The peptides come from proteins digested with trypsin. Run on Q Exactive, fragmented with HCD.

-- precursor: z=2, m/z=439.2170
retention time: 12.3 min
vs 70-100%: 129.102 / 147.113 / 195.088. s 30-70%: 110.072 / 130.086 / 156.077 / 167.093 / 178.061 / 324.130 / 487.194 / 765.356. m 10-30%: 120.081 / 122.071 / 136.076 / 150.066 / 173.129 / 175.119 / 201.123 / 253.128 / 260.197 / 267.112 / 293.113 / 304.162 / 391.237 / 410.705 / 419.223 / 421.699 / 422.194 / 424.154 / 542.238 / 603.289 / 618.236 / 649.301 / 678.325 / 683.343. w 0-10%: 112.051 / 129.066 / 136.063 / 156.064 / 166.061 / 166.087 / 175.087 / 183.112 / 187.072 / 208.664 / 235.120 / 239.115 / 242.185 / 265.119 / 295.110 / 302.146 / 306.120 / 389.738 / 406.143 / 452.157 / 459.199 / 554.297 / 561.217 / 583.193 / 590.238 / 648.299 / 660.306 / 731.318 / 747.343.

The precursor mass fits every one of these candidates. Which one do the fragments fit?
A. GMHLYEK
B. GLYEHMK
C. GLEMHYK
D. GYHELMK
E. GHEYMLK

It's E: GHEYMLK. The b and y ion matches total 3 for A, 3 for B, 3 for C, 5 for D and 11 for E.

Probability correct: 99%
Identified fragments: y1-H2O 129.102, b2 195.088, y1 147.113, imm H 110.072, y1-NH3 130.086, b3 324.130, a2 167.093, b4 487.194, internal EY 293.113, b5 618.236, y5 683.343, y2 260.197, imm Y 136.076, internal EYM 424.154, y6 2+ 410.705, y3 391.237, b3-H2O 306.120, y4 554.297, internal EYM-H2O 406.143, internal EY-CO 265.119, internal YM 295.110, a5 590.238, y2-H2O 242.185, b6 731.318, a4 459.199